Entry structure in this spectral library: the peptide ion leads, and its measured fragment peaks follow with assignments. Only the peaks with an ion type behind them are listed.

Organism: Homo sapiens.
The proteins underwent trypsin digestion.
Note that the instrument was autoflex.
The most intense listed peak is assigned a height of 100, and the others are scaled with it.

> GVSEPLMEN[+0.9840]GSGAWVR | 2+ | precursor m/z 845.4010
314.133 = 5 [int. SEP] / 355.158 = 11 [b4-H2O] / 373.170 = 11 [b4] / 460.265 = 6 [y3]
470.227 = 4 [b5] / 513.294 = 5 [y4-H2O] / 555.310 = 5 [a6] / 565.294 = 4 [b6-H2O]
583.305 = 6 [b6] / 586.257 = 5 [int. PLMEN[+0.9840]] / 588.323 = 5 [y5] / 659.315 = 100 [y12²⁺]
696.326 = 8 [b7-H2O] / 714.351 = 8 [b7] / 715.343 = 6 [y7-NH3] / 723.834 = 11 [y13²⁺]
732.381 = 11 [y7] / 758.351 = 4 [y14-H2O²⁺] / 758.848 = 5 [y14-NH3²⁺] / 767.355 = 8 [y14²⁺]
825.380 = 5 [b8-H2O] / 829.395 = 4 [y8-H2O] / 836.891 = 7 [parent-NH3²⁺] / 843.388 = 14 [b8]
847.401 = 51 [y8] / 976.446 = 40 [y9] / 1107.488 = 21 [y10] / 1220.571 = 8 [y11]
1317.629 = 31 [y12]
Reliability: almost certain